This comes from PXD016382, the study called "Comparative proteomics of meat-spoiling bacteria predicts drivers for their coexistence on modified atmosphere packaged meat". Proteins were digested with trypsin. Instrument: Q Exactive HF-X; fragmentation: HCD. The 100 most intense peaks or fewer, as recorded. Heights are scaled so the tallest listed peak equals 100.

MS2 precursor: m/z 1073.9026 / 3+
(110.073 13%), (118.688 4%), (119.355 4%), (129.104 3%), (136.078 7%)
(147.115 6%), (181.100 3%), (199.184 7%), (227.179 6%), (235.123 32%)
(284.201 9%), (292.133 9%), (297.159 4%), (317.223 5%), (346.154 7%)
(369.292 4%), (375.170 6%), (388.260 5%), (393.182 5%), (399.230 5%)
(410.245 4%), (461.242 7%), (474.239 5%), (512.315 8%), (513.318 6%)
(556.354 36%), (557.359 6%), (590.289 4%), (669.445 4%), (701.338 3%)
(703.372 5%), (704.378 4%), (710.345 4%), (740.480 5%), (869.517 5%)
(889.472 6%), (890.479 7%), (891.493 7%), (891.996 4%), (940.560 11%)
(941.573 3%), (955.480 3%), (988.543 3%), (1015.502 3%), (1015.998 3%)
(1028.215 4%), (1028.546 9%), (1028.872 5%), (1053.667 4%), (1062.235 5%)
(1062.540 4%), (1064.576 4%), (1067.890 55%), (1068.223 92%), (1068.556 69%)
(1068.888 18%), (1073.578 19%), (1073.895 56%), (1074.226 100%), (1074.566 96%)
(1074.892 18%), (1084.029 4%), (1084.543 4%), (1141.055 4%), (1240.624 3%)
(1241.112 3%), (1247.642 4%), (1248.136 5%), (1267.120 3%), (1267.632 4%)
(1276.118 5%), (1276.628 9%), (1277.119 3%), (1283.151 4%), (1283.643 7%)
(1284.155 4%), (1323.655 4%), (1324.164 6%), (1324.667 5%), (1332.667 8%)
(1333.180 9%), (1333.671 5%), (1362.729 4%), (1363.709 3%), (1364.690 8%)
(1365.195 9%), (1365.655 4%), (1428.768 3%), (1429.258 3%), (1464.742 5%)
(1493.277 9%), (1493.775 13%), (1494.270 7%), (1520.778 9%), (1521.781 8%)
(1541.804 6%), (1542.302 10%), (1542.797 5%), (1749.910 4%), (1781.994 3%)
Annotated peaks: 147.115 y1, 317.223 y3, 388.260 y4, 556.354 y6, 669.445 y7, 740.480 y8, 869.517 y9, 940.560 y10, 1428.768 y26 2+, 1493.277 y27 2+, 1541.804 y28 2+, 1028.215 y28 3+, 235.123 b2, 710.345 b12 2+, 955.480 b16 2+, 1084.029 b18 2+, 1240.624 b21 2+, 1276.118 b22 2+, 1332.667 b23 2+, 129.104 y1-H2O, 346.154 b3-H2O, 701.338 b12-H2O 2+, 1267.120 b22-H2O 2+, 1323.655 b23-H2O 2+, 1067.890 precursor-H2O 3+, 1073.895 precursor 3+, 297.159 internal PAAG, 410.245 internal PAAGI, 110.073 imm. H, 557.359 y6 M+1, 1028.546 y28 3+ M+1, 1028.872 y28 3+ M+2, 1068.223 precursor-H2O 3+ M+1, 1068.556 precursor-H2O 3+ M+2, 1068.888 precursor-H2O 3+ M+3, 1074.226 precursor 3+ M+1, 1074.566 precursor 3+ M+2, 1074.892 precursor 3+ M+3, 1267.632 b22-H2O 2+ M+1, 1276.628 b22 2+ M+1, 1277.119 b22 2+ M+2, 1324.164 b23-H2O 2+ M+1, 1324.667 b23-H2O 2+ M+2, 1333.180 b23 2+ M+1, 1333.671 b23 2+ M+2, 1429.258 y26 2+ M+1, 1493.775 y27 2+ M+1, 1494.270 y27 2+ M+2, 1542.302 y28 2+ M+1, 1542.797 y28 2+ M+2
Peptide call: HPETNEVMIRPDELFTQEIAEAIPAAGIK
How sure: near certain, 99%
Close rivals: nothing close
Modified residues: none
Elemental formula: C142H227N37O46S
Precursor error: +17.9 ppm
Protein match: DNA-directed RNA polymerase subunit beta' (rpoC, P77839)
Protein positions: 854-882
Residues the ladder does not order: T4-D12, E13-T16, Q17-E18, P24-A25, G27-I28